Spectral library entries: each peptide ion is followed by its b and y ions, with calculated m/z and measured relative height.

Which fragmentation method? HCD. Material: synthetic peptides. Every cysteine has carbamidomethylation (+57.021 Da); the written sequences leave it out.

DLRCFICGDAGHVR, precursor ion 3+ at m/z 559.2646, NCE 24
175.119 117 y1
270.156 200 y5^2
327.670 64 y6^2
403.205 96 b6^2
436.196 602 y8^2
468.268 343 y4
483.220 212 b7^2
511.731 81 b8^2
539.305 356 y5
545.250 87 b4
654.332 195 y6
692.318 727 b5
711.353 867 y7
724.338 69 y12^2
805.403 808 b6
871.384 999 y8
1022.455 76 b8

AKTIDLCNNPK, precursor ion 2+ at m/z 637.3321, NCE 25
147.113 133 y1
200.139 571 b2
244.166 120 y2
301.187 93 b3
414.271 81 b4
472.251 65 y4
529.298 162 b5
601.814 169 y10^2
632.282 173 y5
642.382 39 b6
745.366 289 y6
860.393 484 y7
973.477 360 y8
1030.499 93 b9
1074.525 999 y9
1127.551 154 b10

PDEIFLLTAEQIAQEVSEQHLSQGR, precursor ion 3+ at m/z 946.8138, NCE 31
175.119 218 y1
213.087 376 b2
232.140 302 y2
342.130 921 b3
349.191 111 y6^2
360.199 209 y3
447.231 955 y4
455.214 321 b4
521.257 225 y9^2
560.315 490 y5
602.282 999 b5
635.313 101 y11^2
697.374 628 y6
699.342 204 y12^2
715.366 999 b6
734.861 255 y13^2
791.403 171 y14^2
825.433 311 y7
828.450 303 b7
855.432 227 y15^2
919.953 321 y16^2
929.498 224 b8
954.475 280 y8
955.472 590 y17^2
1000.535 217 b9
1005.996 740 y18^2
1041.507 971 y9
1062.538 630 y19^2
1119.080 206 y20^2
1129.578 213 b10
1140.576 564 y10
1192.614 135 y21^2
1257.636 354 b11
1269.618 347 y11
1397.677 413 y12
1468.714 371 y13

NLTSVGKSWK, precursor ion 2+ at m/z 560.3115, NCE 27
147.113 76 y1
228.134 487 b2
329.182 123 b3
333.192 33 y2
352.708 7 y6^2
396.224 27 y7^2
416.214 17 b4
420.224 86 y3
446.748 319 y8^2
503.290 164 y9^2
515.282 13 b5
548.319 22 y4
572.304 7 b6
605.341 231 y5
700.399 9 b7
704.409 118 y6
787.431 24 b8
791.441 420 y7
892.489 999 y8
973.510 33 b9
1005.573 10 y9

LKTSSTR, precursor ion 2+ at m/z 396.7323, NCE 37
175.119 484 y1
242.186 79 b2
276.167 22 y2
340.190 24 y6^2
363.199 61 y3
450.231 268 y4
551.278 999 y5
679.373 103 y6

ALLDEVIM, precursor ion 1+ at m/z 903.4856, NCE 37
150.058 35 y1
185.128 999 b2
263.142 119 y2
298.213 255 b3
413.239 417 b4
542.282 203 b5
641.350 31 b6

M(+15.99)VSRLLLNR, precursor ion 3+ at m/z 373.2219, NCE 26
145.085 1 y2^2
175.119 55 y1
201.627 27 y3^2
245.626 33 b4^2
247.111 18 b2
258.169 7 y4^2
289.162 143 y2
302.168 23 b5^2
334.143 1 b3
358.710 7 b6^2
392.761 35 y6^2
402.246 390 y3
436.277 999 y7^2
485.811 366 y8^2
490.244 20 b4
515.330 58 y4
603.328 34 b5
628.414 25 y5
716.412 10 b6

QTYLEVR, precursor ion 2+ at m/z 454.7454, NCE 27
175.119 211 y1
230.114 102 b2
258.661 37 y4^2
274.187 762 y2
340.192 129 y5^2
390.716 10 y6^2
393.177 22 b3
403.230 999 y3
516.314 798 y4
679.377 920 y5
780.425 191 y6

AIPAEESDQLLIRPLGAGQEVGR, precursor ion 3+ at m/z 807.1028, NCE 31
175.119 102 y1
185.128 151 b2
282.181 60 b3
331.209 115 y3
570.318 289 y11^2
626.860 281 y12^2
683.402 321 y13^2
716.369 36 y7
739.944 158 y14^2
773.390 57 y8
803.973 412 y15^2
861.487 246 y16^2
905.003 688 y17^2
969.524 542 y18^2
983.527 152 y10
1034.045 999 y19^2
1054.505 31 b10
1069.564 823 y20^2
1118.090 894 y21^2

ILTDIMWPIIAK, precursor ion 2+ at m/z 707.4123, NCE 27
147.113 57 y1
218.150 182 y2
227.175 631 b2
328.223 116 b3
331.234 110 y3
364.229 3 y6^2
429.749 7 y7^2
443.250 353 b4
444.318 16 y4
486.291 26 y8^2
541.371 558 y5
543.804 6 y9^2
556.334 103 b5
594.328 37 y10^2
650.870 22 y11^2
687.375 62 b6
727.450 661 y6
858.491 782 y7
873.454 42 b7
970.507 37 b8
971.575 234 y8
1083.591 15 b9
1086.602 301 y9
1187.649 999 y10
1196.675 10 b10
1267.712 4 b11
1300.733 83 y11

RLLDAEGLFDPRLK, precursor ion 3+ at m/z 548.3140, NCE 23
147.113 43 y1
257.179 999 y4^2
260.197 21 y2
314.692 58 y5^2
349.695 80 b6^2
378.206 187 b7^2
383.277 21 b3
388.227 361 y6^2
434.748 108 b8^2
444.769 89 y7^2
473.279 329 y8^2
498.303 128 b4
508.282 43 b9^2
513.351 653 y4
537.801 37 y9^2
565.796 44 b10^2
569.341 151 b5
573.319 179 y10^2
628.378 247 y5
692.373 39 b12^2
698.383 180 b6
748.915 62 b13^2
755.405 585 b7
775.446 381 y6
868.489 331 b8
1015.557 24 b9
1130.584 219 b10